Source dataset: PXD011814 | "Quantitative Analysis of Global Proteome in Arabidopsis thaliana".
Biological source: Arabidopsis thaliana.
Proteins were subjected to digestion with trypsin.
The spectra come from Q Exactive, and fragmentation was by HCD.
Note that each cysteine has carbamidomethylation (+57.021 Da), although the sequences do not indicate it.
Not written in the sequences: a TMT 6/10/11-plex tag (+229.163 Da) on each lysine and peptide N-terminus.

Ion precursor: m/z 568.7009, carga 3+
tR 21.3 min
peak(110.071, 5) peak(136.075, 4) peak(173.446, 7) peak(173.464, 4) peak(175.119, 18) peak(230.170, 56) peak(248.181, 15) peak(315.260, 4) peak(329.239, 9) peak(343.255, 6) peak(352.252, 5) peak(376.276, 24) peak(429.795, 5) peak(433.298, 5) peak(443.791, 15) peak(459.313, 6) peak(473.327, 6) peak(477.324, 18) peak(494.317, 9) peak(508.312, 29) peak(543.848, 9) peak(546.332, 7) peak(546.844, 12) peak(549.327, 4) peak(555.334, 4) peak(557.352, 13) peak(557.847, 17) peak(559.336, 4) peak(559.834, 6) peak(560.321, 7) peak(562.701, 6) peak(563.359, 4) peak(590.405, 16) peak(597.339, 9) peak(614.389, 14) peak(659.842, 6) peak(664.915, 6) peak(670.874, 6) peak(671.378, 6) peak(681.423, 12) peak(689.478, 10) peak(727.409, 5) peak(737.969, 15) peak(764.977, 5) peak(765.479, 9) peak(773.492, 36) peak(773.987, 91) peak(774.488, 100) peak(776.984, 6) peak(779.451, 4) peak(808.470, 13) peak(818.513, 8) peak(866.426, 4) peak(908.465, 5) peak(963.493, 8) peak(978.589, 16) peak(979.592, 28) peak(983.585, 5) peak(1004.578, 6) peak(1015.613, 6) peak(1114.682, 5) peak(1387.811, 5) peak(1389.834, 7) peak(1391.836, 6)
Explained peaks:
376.28: y1 +K
477.32: y2 +T
590.41: y3 +L
689.48: y4 +V
818.51: y5 +E
1004.58: y7 +GE
681.42: y8++ +K
343.26: b1 +L
443.79: b4++ +KGE
1015.61: b5 +E
508.31: b5++
1114.68: b6 +V
557.85: b6++
614.39: b7++ +L
664.92: b8++ +T
459.31: y2-H2O
549.33: b6-NH3++
315.26: a1
562.70: precursor-H2O+++
230.17: whole tag
Peptide call: LKGEEVLTK
Match confidence: 99%
Not ruled out: none in contention
Mass error: +0.4 ppm | Share of listed intensity explained: 33% | Backbone bonds with an ion: 7 of 8 | Order taken from the database: G3-E4